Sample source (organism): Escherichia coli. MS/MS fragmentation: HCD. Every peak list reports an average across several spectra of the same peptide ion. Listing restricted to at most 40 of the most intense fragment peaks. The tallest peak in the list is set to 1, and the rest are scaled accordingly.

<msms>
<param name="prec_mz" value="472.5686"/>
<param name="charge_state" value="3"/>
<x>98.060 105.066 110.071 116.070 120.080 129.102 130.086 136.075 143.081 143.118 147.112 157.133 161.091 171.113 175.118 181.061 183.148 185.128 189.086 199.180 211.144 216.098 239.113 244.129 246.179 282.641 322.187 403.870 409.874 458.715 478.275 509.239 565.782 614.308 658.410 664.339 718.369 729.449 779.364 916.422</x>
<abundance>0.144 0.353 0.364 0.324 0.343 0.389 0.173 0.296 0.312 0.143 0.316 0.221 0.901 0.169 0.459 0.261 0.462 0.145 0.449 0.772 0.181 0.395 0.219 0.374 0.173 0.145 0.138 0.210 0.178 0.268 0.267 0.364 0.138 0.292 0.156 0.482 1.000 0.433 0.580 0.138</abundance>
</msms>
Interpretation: TSPITHN[+0.9840]GEGVFR
Est. probability: 99%
Modifications: deamidation on N7
Matched intensity: 41%
Bonds covered: 9 of 12
Source protein: Aminodeoxychorismate synthase component 2 (pabA, P00903)
Protein positions: 104-116
Taxon: Escherichia coli
Residues the ladder does not order: T1-S2, G8-E9, G10-V11
Peak labels: {"Imm-H": 110.071, "Imm-F": 120.080, "a2": 161.091, "y1": 175.118, "b2": 189.086, "y2": 322.187, "y11 3+": 409.874, "y8 2+": 458.715, "y4": 478.275, "y9 2+": 509.239, "y10 2+": 565.782, "y11 2+": 614.308, "y6": 664.339, "y7": 779.364, "y8": 916.422}